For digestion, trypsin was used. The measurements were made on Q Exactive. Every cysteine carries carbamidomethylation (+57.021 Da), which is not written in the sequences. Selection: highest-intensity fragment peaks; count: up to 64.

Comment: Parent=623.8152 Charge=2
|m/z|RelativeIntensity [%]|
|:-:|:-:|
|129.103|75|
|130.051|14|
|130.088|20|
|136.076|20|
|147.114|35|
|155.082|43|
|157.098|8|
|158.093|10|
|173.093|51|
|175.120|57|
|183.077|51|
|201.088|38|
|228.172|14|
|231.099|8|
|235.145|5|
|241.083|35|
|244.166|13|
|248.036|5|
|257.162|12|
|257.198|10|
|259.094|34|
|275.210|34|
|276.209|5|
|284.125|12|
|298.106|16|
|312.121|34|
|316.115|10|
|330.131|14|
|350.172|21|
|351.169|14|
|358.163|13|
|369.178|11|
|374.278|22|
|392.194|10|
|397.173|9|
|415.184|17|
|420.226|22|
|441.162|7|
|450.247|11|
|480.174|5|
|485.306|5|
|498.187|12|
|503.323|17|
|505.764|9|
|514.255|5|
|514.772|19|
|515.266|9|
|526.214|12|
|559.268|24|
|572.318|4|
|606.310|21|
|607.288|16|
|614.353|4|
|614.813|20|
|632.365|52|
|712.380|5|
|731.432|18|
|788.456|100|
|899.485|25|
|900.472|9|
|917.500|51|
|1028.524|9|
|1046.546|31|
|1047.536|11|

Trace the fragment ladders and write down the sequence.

Precursor m/z 623.8152, charge 2+, neutral mass 1245.616 Da.

y ladder as read from the C-terminus, with water plus a proton (19.018) as the base:
y1 147.114: +128.096 = K
y2 275.210: +128.096 = K
y3 374.278: +99.068 = V
y4 503.323: +129.045 = E
y5 632.365: +129.042 = E
y6 731.432: +99.067 = V
y7 788.456: +57.024 = G
y8 917.500: +129.044 = E
y9 1046.546: +129.046 = E
From the last y ion up to MH+: 200.08 = possibly A + E

The b series goes from the N-terminus, and its starting value is a proton (1.007):
b2 201.088: +200.081 = possibly A + E
b3 330.131: +129.043 = E

Partial sequence: [200.081 Da]EEGVEEVKK.

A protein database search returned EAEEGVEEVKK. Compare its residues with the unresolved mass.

200.081: EA, 200.080 by calculation
The whole peptide comes to 1245.609 Da, against 1245.616 measured.

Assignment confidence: very strong, 99%
Peak labels: 147.114 = y1; 275.210 = y2; 374.278 = y3; 503.323 = y4; 632.365 = y5; 731.432 = y6; 788.456 = y7; 917.500 = y8; 1046.546 = y9; 201.088 = b2; 330.131 = b3; 129.103 = y1-H2O; 130.088 = y1-NH3; 257.198 = y2-H2O; 485.306 = y4-H2O; 614.353 = y5-H2O; 899.485 = y8-H2O; 900.472 = y8-NH3; 450.247 = y8-H2O 2+; 1028.524 = y9-H2O; 514.772 = y9-H2O 2+; 515.266 = y9-NH3 2+; 183.077 = b2-H2O; 312.121 = b3-H2O; 441.162 = b4-H2O; 498.187 = b5-H2O; 173.093 = a2; 614.813 = precursor-H2O 2+; 157.098 = internal-GV; 228.172 = internal-VK; 231.099 = internal-EE-CO; 241.083 = internal-EE-H2O; 259.094 = internal-EE; 298.106 = internal-EEG-H2O; 316.115 = internal-EEG; 358.163 = internal-VEE; 415.184 = internal-EEGV